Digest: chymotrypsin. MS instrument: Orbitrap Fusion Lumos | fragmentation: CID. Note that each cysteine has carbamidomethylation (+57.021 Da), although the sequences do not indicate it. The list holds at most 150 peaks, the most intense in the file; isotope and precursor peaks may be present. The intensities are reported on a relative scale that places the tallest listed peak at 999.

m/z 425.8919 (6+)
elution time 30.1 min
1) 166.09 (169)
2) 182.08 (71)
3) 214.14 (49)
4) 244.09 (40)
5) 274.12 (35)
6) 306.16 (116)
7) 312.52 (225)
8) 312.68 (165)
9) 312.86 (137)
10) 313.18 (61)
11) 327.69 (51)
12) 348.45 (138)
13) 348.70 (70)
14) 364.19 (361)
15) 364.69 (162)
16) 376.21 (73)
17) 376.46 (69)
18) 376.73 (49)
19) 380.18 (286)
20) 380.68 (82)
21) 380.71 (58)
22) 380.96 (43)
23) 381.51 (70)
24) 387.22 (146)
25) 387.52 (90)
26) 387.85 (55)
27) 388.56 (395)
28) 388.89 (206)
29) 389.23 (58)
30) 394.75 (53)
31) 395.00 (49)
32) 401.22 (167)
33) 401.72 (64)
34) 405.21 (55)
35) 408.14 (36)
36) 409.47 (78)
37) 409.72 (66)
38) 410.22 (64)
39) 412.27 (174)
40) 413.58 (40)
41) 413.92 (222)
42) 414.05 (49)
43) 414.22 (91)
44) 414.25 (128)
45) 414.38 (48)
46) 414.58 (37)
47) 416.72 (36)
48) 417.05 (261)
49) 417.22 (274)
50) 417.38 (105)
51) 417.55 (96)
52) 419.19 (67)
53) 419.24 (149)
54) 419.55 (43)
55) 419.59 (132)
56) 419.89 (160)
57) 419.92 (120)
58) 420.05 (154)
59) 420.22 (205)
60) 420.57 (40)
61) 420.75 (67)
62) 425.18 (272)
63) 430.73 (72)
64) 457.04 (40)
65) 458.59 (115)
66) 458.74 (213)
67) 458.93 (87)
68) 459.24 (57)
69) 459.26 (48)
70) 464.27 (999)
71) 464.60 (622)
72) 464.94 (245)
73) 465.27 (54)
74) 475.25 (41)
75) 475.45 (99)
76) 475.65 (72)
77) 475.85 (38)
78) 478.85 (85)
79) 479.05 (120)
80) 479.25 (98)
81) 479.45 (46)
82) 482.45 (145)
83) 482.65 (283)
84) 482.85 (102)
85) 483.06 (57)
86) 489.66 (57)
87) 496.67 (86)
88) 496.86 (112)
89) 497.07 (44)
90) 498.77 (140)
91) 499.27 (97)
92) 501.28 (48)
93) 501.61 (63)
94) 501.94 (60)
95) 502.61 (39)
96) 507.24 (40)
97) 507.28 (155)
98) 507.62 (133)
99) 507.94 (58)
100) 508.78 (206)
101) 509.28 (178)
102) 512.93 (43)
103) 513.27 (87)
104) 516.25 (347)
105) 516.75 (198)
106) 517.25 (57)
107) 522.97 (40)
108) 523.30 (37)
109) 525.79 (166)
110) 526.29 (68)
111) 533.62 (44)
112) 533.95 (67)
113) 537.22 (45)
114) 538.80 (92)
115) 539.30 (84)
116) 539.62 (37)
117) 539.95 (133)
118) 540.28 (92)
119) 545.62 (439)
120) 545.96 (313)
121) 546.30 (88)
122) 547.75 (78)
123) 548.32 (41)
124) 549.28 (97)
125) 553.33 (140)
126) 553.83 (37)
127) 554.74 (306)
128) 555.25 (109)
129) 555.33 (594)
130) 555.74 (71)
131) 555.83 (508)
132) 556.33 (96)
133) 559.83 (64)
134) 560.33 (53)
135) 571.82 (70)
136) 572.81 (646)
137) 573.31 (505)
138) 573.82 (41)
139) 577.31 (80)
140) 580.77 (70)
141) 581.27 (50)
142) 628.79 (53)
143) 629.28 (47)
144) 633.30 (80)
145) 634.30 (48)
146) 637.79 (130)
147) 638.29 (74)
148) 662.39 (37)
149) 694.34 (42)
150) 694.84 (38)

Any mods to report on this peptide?
No modification to report.

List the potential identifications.
AAQIRNFDDENLIDKKNARRY (0.98)

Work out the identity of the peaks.
182.08 → y1
312.52 → y7 3+
312.86 → y7 3+ isotope
313.18 → int(AQI)
327.69 → b6 2+
388.56 → y9 3+
388.89 → y9 3+ isotope
389.23 → y9 3+ 2nd isotope
401.22 → b7 2+
401.72 → b7 2+ isotope
458.74 → b8 2+
459.24 → b8 2+ isotope
464.27 → y11 3+
464.60 → y11 3+ isotope
464.94 → y11 3+ 2nd isotope
465.27 → y11 3+ 3rd isotope
507.24 → b9-H2O 2+
507.28 → y12 3+
507.62 → y12 3+ isotope
516.25 → b9 2+
516.75 → b9 2+ isotope
517.25 → b9 2+ 2nd isotope
525.79 → y8 2+
526.29 → y8 2+ isotope
545.62 → y13 3+
545.96 → y13 3+ isotope
546.30 → y13 3+ 2nd isotope
580.77 → b10 2+
581.27 → b10 2+ isotope
628.79 → b11-H2O 2+
629.28 → b11-H2O 2+ isotope
637.79 → b11 2+
638.29 → b11 2+ isotope
694.34 → b12 2+
694.84 → b12 2+ isotope

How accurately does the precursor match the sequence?
Computed m/z 425.8923, giving -0.8 ppm error.

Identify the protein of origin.
3-oxoacyl-[acyl-carrier-protein] synthase (CHLRE_11g467723v5, A0A2K3D7U3), residues 84 to 104.

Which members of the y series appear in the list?
y1, y7, y8, y9, y11, y12 and y13.